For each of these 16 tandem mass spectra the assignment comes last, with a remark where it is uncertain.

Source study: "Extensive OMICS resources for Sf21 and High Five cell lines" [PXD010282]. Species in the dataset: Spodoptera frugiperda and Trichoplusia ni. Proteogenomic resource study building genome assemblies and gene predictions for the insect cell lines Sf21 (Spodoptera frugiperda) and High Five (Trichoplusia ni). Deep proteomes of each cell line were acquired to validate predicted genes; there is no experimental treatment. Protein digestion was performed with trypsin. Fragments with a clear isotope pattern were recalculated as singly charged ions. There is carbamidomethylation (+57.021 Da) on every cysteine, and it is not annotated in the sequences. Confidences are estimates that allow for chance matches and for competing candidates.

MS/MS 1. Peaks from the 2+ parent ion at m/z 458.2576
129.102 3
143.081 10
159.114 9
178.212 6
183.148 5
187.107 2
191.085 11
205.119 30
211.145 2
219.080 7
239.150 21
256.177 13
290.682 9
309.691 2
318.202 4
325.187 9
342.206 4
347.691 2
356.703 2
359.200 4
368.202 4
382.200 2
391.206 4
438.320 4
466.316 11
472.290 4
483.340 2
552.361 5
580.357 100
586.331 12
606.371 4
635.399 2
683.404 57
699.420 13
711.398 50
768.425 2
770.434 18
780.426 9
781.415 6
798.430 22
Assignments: 205.119 is y2+ +SV; 256.177 is b2+ +VR; 466.316 is b4+ +PL; 580.357 is b5+ +N; 290.682 is b5++; 711.398 is b6+ +M; 798.430 is b7+ +S; 187.107 is y2-H2O+; 239.150 is b2-NH3+; 347.691 is b6-NH3++; 780.426 is b7-H2O+; 391.206 is b7-NH3++; 438.320 is a4+; 552.361 is a5+; 683.404 is a6+; 770.434 is a7+; 183.148 is PL-CO internal; 191.085 is MS-CO internal; 211.145 is PL internal; 219.080 is MS internal; 325.187 is PLN internal
Best match: VRPLNMSV [moderate, 70%]
Precursor neutral mass: 914.501 Da

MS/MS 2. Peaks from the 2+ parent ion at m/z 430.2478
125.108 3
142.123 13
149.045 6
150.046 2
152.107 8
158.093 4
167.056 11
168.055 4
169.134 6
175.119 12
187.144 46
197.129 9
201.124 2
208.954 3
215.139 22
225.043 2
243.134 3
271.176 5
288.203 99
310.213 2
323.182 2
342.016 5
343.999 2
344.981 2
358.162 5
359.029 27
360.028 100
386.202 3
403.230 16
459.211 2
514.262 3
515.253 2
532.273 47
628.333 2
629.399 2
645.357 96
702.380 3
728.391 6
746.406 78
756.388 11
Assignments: 175.119 is y1+ +R; 288.203 is y2+ +L; 403.230 is y3+ +D; 532.273 is y4+ +E; 645.357 is y5+ +I; 323.182 is y5++; 746.406 is y6+ +T; 215.139 is b2+ +LT; 158.093 is y1-NH3+; 271.176 is y2-NH3+; 386.202 is y3-NH3+; 514.262 is y4-H2O+; 628.333 is y5-NH3+; 728.391 is y6-H2O+; 197.129 is b2-H2O+; 310.213 is b3-H2O+; 187.144 is a2+; 243.134 is IE internal; 358.162 is IED internal; 459.211 is TIED internal
Best match: LTIEDLR [very high, 98%]
Share of listed intensity explained: 68% | Backbone bonds with an ion: 6 of 6 | Precursor neutral mass: 858.481 Da | Order not shown by the fragments: none

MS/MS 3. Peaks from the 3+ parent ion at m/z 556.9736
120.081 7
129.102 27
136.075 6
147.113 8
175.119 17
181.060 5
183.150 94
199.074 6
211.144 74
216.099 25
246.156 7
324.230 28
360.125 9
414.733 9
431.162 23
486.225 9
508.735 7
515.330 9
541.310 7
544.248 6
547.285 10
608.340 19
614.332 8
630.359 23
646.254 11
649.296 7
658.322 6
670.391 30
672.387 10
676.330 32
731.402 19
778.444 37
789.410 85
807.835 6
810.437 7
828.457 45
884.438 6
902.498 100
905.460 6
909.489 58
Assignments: 175.119 is y1+ +R; 515.330 is y4+ +INL; 630.359 is y5+ +D; 731.402 is y6+ +T; 828.457 is y7+ +P; 414.733 is y7++; 614.332 is b5+
Best match: IKWGEINPTDINLR [high, 90%]
Share of listed intensity explained: 14% | Backbone bonds with an ion: 6 of 13 | Precursor neutral mass: 1667.899 Da | Order not shown by the fragments: I1-E5, I6-N7, I11-L13

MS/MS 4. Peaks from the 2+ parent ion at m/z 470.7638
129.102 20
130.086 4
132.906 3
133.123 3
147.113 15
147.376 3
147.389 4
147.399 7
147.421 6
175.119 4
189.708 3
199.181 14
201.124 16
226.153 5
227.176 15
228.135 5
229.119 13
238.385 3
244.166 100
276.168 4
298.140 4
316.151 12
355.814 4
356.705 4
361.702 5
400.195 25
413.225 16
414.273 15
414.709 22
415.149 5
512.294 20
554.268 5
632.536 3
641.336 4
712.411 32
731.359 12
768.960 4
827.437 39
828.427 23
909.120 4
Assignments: 175.119 is y1+ +R; 276.168 is y2+ +T; 413.225 is y3+ +H; 512.294 is y4+ +V; 712.411 is y6+ +SL; 356.705 is y6++; 827.437 is y7+ +D; 229.119 is b2+ +ID; 316.151 is b3+ +S; 298.140 is b3-H2O+; 201.124 is a2+
Best match: IDSLVHTR [very high, 98%]
Share of listed intensity explained: 33% | Backbone bonds with an ion: 7 of 7 | Precursor neutral mass: 939.513 Da | Order not shown by the fragments: none

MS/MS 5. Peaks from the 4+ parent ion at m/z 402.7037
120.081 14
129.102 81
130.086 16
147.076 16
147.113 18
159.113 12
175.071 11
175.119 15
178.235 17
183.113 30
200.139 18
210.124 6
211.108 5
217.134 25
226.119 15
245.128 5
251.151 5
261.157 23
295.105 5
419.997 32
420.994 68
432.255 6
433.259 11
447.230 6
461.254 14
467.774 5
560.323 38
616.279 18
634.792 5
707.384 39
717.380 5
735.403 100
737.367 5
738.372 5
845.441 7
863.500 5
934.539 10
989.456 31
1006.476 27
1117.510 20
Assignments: no assignments
Best match: unidentified
Precursor neutral mass: 1606.786 Da

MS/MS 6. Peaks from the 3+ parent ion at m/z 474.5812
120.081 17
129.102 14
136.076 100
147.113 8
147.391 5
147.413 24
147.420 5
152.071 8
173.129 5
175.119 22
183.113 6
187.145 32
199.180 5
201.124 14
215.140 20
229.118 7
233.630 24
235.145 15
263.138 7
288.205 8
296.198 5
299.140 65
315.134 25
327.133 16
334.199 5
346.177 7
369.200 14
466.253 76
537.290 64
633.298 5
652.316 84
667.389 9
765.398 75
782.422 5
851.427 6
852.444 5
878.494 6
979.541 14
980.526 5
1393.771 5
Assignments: no assignments
Best match: unidentified
Precursor neutral mass: 1420.722 Da

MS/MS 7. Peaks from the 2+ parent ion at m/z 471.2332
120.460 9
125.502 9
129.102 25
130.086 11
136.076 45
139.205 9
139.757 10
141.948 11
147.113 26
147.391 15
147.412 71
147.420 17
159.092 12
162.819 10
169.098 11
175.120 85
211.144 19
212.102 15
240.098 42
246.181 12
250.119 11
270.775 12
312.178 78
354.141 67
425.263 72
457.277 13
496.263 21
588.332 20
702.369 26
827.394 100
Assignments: no assignments
Best match: not identified
Precursor neutral mass: 940.452 Da

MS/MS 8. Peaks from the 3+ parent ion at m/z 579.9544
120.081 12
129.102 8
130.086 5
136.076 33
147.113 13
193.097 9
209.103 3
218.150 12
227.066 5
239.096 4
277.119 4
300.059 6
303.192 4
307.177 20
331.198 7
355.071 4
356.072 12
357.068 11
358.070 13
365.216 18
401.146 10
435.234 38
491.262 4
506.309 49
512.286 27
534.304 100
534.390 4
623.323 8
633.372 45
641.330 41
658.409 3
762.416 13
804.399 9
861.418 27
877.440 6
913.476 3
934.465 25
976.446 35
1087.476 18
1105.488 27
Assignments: no assignments
Best match: no peptide assigned
Precursor neutral mass: 1736.841 Da

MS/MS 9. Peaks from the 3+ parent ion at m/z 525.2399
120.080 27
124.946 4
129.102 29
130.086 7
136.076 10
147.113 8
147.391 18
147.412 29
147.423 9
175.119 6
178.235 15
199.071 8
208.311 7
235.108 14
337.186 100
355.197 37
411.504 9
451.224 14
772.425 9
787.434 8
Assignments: no assignments
Best match: no confident match
Precursor neutral mass: 1572.698 Da

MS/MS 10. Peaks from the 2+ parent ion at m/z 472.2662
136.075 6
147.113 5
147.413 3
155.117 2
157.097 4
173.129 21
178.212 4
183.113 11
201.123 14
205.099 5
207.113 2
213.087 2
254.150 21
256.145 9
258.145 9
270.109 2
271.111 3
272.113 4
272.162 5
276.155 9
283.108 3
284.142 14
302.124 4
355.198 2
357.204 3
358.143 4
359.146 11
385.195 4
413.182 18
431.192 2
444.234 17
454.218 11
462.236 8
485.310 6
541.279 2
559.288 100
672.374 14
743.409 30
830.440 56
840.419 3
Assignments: 147.113 is y1+ +K; 276.155 is y2+ +E; 462.236 is y3+ +W; 559.288 is y4+ +P; 672.374 is y5+ +L; 743.409 is y6+ +A; 830.440 is y7+ +S; 201.123 is b2+ +LS; 272.162 is b3+ +A; 258.145 is y2-H2O+; 541.279 is y4-H2O+; 183.113 is b2-H2O+; 254.150 is b3-H2O+; 173.129 is a2+; 256.145 is PW-CO internal; 284.142 is PW internal; 413.182 is PWE internal
Best match: LSALPWEK [very high, 98%]
Share of listed intensity explained: 76% | Backbone bonds with an ion: 7 of 7 | Precursor neutral mass: 942.518 Da | Order not shown by the fragments: none

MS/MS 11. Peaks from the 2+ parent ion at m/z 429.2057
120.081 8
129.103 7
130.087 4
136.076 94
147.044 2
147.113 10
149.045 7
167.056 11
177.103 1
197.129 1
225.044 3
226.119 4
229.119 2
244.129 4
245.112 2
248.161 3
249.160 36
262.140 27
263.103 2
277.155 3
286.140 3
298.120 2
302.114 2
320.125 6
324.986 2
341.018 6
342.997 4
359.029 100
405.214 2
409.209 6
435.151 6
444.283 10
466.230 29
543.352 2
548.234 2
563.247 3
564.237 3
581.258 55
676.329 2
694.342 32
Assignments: 147.113 is y1+ +K; 262.140 is y2+ +D; 409.209 is y3+ +F; 466.230 is y4+ +G; 581.258 is y5+ +D; 694.342 is y6+ +L; 277.155 is b2+ +YL; 129.103 is y1-H2O+; 130.087 is y1-NH3+; 244.129 is y2-H2O+; 245.112 is y2-NH3+; 563.247 is y5-H2O+; 676.329 is y6-H2O+; 249.160 is a2+; 229.119 is LD internal; 263.103 is FD internal; 286.140 is LDG internal; 320.125 is DGF internal; 435.151 is DGFD internal; 120.081 is immonium F; 136.076 is immonium Y
Best match: YLDGFDK [very high, 98%]
Share of listed intensity explained: 67% | Backbone bonds with an ion: 6 of 6 | Precursor neutral mass: 856.397 Da | Order not shown by the fragments: none

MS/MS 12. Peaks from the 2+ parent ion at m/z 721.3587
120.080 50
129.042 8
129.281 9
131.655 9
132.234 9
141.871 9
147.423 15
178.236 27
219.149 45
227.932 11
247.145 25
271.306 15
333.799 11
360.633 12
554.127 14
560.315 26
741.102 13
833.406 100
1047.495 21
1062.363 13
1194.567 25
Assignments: no assignments
Best match: none found
Precursor neutral mass: 1440.703 Da

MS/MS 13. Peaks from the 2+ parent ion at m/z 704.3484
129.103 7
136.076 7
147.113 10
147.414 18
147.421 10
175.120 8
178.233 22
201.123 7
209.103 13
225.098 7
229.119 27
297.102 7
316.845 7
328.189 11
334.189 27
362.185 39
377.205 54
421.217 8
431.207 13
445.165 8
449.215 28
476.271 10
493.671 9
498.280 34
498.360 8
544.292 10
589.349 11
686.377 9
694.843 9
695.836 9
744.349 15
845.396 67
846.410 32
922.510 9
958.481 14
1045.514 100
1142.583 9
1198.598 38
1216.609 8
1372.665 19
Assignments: no assignments
Best match: unidentified
Precursor neutral mass: 1406.682 Da

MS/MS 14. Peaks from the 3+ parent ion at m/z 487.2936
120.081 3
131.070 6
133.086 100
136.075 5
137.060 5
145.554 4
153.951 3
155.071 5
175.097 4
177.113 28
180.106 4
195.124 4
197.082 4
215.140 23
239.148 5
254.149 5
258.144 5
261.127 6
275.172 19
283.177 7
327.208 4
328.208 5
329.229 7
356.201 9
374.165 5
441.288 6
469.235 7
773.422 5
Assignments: no assignments
Best match: no confident match
Precursor neutral mass: 1458.859 Da

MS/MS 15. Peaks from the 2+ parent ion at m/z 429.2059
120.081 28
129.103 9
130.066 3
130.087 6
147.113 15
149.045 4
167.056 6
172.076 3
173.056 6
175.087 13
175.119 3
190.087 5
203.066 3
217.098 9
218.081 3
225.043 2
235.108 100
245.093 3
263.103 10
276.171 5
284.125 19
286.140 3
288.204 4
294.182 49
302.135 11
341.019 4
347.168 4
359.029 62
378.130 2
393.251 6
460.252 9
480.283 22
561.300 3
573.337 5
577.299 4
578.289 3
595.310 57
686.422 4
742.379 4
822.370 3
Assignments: 147.113 is y1+ +K; 294.182 is y2+ +F; 393.251 is y3+ +V; 480.283 is y4+ +S; 595.310 is y5+ +D; 742.379 is y6+ +F; 263.103 is b2+ +DF; 378.130 is b3+ +D; 129.103 is y1-H2O+; 130.087 is y1-NH3+; 276.171 is y2-H2O+; 577.299 is y5-H2O+; 578.289 is y5-NH3+; 245.093 is b2-H2O+; 235.108 is a2+; 203.066 is DS internal; 284.125 is DSV-H2O internal; 302.135 is DSV internal; 120.081 is immonium F
Best match: DFDSVFK [very high, 98%]
Share of listed intensity explained: 69% | Backbone bonds with an ion: 6 of 6 | Precursor neutral mass: 856.397 Da | Order not shown by the fragments: none

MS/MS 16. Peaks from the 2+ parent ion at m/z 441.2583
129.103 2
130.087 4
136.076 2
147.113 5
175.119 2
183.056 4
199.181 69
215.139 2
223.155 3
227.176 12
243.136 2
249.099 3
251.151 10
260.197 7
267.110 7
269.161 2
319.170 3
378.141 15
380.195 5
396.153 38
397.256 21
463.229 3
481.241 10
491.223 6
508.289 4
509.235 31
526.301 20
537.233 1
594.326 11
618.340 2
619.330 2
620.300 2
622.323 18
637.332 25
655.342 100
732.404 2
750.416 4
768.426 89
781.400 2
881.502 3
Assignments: 147.113 is y1+ +K; 260.197 is y2+ +L; 397.256 is y3+ +H; 526.301 is y4+ +E; 655.342 is y5+ +E; 768.426 is y6+ +L; 227.176 is b2+ +LL; 622.323 is b5+ +EEH; 129.103 is y1-H2O+; 130.087 is y1-NH3+; 508.289 is y4-H2O+; 637.332 is y5-H2O+; 319.170 is y5-H2O++; 750.416 is y6-H2O+; 199.181 is a2+; 594.326 is a5+; 215.139 is LE-CO internal; 223.155 is HL-CO internal; 243.136 is LE internal; 249.099 is EH-H2O internal; 251.151 is HL internal; 267.110 is EH internal; 378.141 is EEH-H2O internal; 380.195 is EHL internal; 396.153 is EEH internal; 509.235 is LEEH internal
Best match: LLEEHLK [high, 90%]
Share of listed intensity explained: 92% | Backbone bonds with an ion: 6 of 6 | Precursor neutral mass: 880.502 Da | Order not shown by the fragments: none